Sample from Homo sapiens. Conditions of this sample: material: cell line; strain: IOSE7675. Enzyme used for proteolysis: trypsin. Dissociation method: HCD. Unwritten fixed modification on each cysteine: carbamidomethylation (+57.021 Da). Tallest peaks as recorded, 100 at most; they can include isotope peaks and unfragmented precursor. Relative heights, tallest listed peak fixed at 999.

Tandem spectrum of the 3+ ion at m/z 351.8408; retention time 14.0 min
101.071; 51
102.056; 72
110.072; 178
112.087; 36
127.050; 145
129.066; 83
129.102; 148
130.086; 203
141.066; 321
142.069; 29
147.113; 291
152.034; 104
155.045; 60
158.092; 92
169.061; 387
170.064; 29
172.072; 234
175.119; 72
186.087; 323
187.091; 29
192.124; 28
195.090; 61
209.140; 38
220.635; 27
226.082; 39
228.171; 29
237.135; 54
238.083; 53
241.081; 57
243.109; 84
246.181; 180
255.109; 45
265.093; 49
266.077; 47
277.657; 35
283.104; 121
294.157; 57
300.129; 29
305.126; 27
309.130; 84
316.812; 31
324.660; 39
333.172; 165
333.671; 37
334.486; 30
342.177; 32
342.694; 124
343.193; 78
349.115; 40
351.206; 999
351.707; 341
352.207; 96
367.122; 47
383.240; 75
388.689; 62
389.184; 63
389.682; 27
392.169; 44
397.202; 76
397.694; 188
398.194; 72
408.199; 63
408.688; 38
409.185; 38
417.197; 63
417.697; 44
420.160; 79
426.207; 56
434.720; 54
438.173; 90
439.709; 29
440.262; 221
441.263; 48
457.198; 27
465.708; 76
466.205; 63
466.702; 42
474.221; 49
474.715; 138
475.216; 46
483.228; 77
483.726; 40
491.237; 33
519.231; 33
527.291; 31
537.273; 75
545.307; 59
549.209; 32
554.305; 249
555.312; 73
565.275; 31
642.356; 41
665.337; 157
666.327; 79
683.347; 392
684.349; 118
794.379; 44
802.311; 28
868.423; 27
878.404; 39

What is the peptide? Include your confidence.
ANGQENGHVK (prob. 99%)

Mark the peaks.
y1 (147.11), y2 (246.18), y3 (383.24), y3(2+) (192.12), y4 (440.26), y4(2+) (220.64), y5 (554.31), y5(2+) (277.66), y6 (683.35), y6(2+) (342.18), y8 (868.42), y8(2+) (434.72), b2 (186.09), b3 (243.11), y1-H2O (129.10), y1-NH3 (130.09), y2-H2O (228.17), y5-NH3 (537.27), y6-H2O (665.34), y6-NH3 (666.33), y6-H2O(2+) (333.17), y7-NH3 (794.38), y7-H2O(2+) (397.20), y7-NH3(2+) (397.69), y8-NH3(2+) (426.21), y9-NH3(2+) (483.23), b2-NH3 (169.06), b3-NH3 (226.08), a2 (158.09), internal NG (172.07), internal HV-CO (209.14), internal HV (237.14), internal GHV (294.16), internal NGQ (300.13), internal NGH (309.13), internal NGHV (408.20), internal ENGH (438.17), immonium Q (101.07), immonium E (102.06), immonium H (110.07), b2-NH3 iso1 (170.06), b2 iso1 (187.09), y6-H2O(2+) iso1 (333.67), y7-NH3(2+) iso1 (398.19), y4 iso1 (441.26), y9-NH3(2+) iso1 (483.73), y5 iso1 (555.31), y6 iso1 (684.35)

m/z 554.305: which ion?
m/z 554.305 is y5: the last 5 residues (NGHVK), charge 1+.

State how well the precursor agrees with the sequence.
The calculated m/z comes out at 351.8406, for an error of +0.6 ppm.

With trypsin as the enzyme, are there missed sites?
There are none.

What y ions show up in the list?
y1, y2, y3, y4, y5, y6 and y8.